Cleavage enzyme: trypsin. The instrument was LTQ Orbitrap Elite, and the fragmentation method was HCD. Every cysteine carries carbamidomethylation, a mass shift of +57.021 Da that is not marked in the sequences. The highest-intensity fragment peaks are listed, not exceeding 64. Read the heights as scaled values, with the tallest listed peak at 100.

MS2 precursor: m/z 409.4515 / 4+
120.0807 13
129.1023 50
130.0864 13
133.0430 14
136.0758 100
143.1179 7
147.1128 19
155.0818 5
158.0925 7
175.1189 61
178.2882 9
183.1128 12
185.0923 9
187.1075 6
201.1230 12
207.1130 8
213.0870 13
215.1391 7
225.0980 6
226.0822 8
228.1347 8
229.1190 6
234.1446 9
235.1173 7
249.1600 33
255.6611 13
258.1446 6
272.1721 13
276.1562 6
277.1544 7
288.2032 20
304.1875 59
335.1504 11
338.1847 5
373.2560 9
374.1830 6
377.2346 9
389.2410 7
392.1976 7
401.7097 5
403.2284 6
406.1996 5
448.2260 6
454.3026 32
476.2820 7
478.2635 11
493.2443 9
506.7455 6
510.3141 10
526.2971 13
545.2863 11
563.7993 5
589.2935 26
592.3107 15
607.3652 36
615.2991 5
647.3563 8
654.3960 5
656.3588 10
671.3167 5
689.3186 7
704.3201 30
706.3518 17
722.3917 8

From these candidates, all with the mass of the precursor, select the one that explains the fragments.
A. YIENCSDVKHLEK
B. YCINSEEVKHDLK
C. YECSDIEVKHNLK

YIENCSDVKHLEK, listed as A. A count of matched b and y ions gives 10 for A, 2 for B and 2 for C.

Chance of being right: 0.99
Peak labels: 136.08 = immonium Y | 129.10 = y1-H2O | 249.16 = a2 | 147.11 = y1 | 133.04 = immonium C(cam) | 130.09 = y1-NH3 | 526.30 = y4 | 478.26 = y8++ | 377.23 = y6++ | 389.24 = y3 | 277.15 = b2 | 258.14 = y2-H2O | 276.16 = y2 | 615.30 = y10++ | 406.20 = b3 | 671.32 = b11-H2O++ | 654.40 = y5